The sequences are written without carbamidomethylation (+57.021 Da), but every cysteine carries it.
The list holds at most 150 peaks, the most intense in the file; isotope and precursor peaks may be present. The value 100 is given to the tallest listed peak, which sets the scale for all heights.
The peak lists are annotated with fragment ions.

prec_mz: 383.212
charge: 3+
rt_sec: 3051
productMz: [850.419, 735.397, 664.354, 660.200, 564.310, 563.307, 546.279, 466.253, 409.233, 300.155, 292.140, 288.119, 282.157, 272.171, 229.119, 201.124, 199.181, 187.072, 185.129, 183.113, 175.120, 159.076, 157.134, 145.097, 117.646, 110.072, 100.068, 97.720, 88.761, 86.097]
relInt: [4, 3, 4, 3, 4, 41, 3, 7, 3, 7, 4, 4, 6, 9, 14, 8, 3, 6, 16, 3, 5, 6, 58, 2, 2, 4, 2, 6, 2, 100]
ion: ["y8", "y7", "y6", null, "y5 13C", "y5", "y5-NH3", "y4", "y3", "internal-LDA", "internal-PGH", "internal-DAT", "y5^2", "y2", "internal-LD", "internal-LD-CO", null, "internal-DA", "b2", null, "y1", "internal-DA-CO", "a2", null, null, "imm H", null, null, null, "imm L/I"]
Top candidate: ALLDATPGHPR - 0.99
Matched intensity: 93% | Organism: Chlamydomonas reinhardtii | Order not shown by the fragments: A1-L2

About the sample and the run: Sample from Chlamydomonas reinhardtii. Protease: trypsin. The spectra were recorded on Q Exactive.